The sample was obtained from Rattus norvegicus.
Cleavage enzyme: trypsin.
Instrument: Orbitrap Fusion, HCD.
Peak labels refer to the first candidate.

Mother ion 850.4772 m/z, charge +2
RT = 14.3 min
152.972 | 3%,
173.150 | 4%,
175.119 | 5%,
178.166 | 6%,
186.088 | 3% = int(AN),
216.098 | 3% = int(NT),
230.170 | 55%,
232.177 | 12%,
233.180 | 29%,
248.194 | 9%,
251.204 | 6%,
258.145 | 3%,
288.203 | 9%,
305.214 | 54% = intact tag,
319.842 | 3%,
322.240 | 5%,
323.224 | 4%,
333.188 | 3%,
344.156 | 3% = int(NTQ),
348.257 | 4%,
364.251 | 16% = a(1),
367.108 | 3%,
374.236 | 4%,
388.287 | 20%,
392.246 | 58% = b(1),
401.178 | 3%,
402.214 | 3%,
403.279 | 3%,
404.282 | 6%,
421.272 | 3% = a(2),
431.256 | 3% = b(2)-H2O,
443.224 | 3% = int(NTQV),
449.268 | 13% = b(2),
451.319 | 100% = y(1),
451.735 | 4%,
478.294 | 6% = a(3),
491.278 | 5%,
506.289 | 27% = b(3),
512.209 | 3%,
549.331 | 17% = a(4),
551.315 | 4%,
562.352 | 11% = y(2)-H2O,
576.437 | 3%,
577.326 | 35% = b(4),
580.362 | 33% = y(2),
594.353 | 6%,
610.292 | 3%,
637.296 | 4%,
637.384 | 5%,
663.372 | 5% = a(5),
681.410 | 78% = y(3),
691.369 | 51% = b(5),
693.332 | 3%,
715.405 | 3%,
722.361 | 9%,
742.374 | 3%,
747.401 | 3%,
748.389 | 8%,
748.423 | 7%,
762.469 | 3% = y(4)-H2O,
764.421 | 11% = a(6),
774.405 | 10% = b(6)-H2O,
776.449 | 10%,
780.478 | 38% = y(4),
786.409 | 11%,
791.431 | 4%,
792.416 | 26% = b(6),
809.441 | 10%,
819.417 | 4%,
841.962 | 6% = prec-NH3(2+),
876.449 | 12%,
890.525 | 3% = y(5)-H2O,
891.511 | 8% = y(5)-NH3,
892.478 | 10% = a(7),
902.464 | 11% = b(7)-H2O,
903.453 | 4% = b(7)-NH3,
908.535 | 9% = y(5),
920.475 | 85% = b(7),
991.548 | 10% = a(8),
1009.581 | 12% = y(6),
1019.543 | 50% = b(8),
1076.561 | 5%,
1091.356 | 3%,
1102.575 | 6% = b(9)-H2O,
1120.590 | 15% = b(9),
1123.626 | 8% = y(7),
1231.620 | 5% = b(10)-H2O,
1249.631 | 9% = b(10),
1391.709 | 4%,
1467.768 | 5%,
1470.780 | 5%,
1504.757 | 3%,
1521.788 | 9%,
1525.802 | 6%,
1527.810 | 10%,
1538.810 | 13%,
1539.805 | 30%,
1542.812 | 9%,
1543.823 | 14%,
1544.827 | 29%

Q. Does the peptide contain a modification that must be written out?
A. Yes. Modification list: a TMTpro tag on the N-terminus and a TMTpro tag on K11.

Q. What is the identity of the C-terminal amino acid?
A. Lysine, i.e. K.

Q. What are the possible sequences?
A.
* [TMTpro]-SGGANTQVTEK[TMTpro] - 99%

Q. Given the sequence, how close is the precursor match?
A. The calculated m/z equals 850.4772; accordingly, the error equals +0.1 ppm.